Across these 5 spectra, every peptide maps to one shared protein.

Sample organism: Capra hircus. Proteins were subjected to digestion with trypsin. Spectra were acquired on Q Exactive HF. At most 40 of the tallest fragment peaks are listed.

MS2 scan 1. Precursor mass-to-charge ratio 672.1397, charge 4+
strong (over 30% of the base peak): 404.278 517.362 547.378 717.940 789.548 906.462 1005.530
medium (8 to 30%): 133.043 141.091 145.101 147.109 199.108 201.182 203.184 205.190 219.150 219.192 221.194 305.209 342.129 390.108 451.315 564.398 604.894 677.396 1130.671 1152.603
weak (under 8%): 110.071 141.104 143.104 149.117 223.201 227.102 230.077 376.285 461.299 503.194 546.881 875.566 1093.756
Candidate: (itraq8)-VLC(cam)GGDVFVPEDPK(itraq8)LK(itraq8)
Certainty: very strong, 99%
Annotation:
133.043 → imm(C(cam))
199.108 → int(PE-CO)
227.102 → int(PE)
230.077 → int(GGD)
305.209 → tag ion
342.129 → int(PED)
376.285 → a1
390.108 → int(C(cam)GGD)
404.278 → b1
451.315 → y1
517.362 → b2
547.378 → y4++
564.398 → y2
604.894 → y5++
677.396 → b3
717.940 → y7++
906.462 → b6
1005.530 → b7
1093.756 → y4
1152.603 → b8

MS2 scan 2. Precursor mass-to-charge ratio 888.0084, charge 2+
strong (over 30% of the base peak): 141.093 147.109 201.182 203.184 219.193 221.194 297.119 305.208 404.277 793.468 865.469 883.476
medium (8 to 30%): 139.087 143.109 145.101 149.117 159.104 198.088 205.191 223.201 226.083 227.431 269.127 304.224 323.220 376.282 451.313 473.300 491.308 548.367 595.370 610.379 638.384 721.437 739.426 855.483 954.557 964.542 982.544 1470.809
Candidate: (itraq8)-VSFTGSVPTGSK(itraq8)
Certainty: very strong, 99%
Annotation:
305.208 → tag ion
376.282 → a1
404.277 → b1
451.313 → y1
473.300 → b2-H2O
491.308 → b2
595.370 → y3
610.379 → a3
638.384 → b3
739.426 → b4
793.468 → y5
855.483 → a6
865.469 → b6-H2O
883.476 → b6
964.542 → b7-H2O
982.544 → b7

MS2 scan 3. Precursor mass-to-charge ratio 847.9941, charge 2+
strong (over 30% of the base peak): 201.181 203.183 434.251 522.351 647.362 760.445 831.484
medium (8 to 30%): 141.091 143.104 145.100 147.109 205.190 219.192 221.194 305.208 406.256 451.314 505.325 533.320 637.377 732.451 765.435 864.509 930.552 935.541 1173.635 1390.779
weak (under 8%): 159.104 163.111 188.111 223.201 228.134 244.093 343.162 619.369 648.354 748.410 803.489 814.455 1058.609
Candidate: (itraq8)-EVNLAVQDAK(itraq8)
Certainty: very strong, 99%
Annotation:
228.134 → int(NL)
244.093 → int(QD)
305.208 → tag ion
343.162 → int(VQD)
406.256 → a1
434.251 → b1
451.314 → y1
505.325 → a2
522.351 → y2
533.320 → b2
619.369 → a3
637.377 → y3
647.362 → b3
732.451 → a4
748.410 → y4-NH3
760.445 → b4
765.435 → y4
803.489 → a5
814.455 → b5-NH3
831.484 → b5
864.509 → y5
930.552 → b6
935.541 → y6
1058.609 → b7
1173.635 → b8

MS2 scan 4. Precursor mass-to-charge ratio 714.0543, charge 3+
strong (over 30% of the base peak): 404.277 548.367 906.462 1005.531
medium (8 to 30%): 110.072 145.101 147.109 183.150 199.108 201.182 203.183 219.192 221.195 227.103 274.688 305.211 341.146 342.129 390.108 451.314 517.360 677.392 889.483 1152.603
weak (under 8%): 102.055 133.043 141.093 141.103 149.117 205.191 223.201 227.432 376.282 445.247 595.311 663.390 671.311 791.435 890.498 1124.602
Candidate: (itraq8)-VLC(cam)GGDVFVPEDPK(itraq8)
Certainty: very strong, 99%
Annotation:
102.055 → imm(E)
133.043 → imm(C(cam))
199.108 → int(PE-CO)
227.103 → int(PE)
274.688 → y2++
305.211 → tag ion
342.129 → int(PED)
376.282 → a1
390.108 → int(C(cam)GGD)
404.277 → b1
445.247 → y5++
451.314 → y1
517.360 → b2
548.367 → y2
663.390 → y3
677.392 → b3
791.435 → b5
889.483 → y5
906.462 → b6
1005.531 → b7
1124.602 → a8
1152.603 → b8

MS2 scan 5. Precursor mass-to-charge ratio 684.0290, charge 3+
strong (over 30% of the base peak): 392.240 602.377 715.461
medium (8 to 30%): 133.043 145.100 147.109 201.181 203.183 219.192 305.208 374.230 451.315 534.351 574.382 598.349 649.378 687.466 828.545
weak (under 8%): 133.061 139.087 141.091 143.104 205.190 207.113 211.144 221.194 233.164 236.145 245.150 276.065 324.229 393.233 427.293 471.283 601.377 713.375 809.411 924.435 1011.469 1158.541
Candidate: (itraq8)-SPLIIFSDC(cam)DM(ox)K(itraq8)
Certainty: very strong, 99%
Annotation:
133.043 → imm(C(cam))
211.144 → int(PL)
276.065 → int(DC(cam))
305.208 → tag ion
324.229 → int(PLI)
392.240 → b1
451.315 → y1
471.283 → b2-H2O
534.351 → y2-CH4SO
574.382 → a3
598.349 → y2
602.377 → b3
649.378 → y3-CH4SO
687.466 → a4
713.375 → y3
715.461 → b4
809.411 → y4-CH4SO
828.545 → b5
924.435 → y5-CH4SO
1011.469 → y6-CH4SO

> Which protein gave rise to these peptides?
4-trimethylaminobutyraldehyde dehydrogenase (ALDH9A1, A0A8C2QRR7).

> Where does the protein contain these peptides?
EVNLAVQDAK (76-85), VSFTGSVPTGSK (254-265), SPLIIFSDCDMK (285-296), VLCGGDVFVPEDPK (379-392), VLCGGDVFVPEDPKLK (379-394).

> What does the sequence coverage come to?
Of 520 residues, they cover 50 (10%).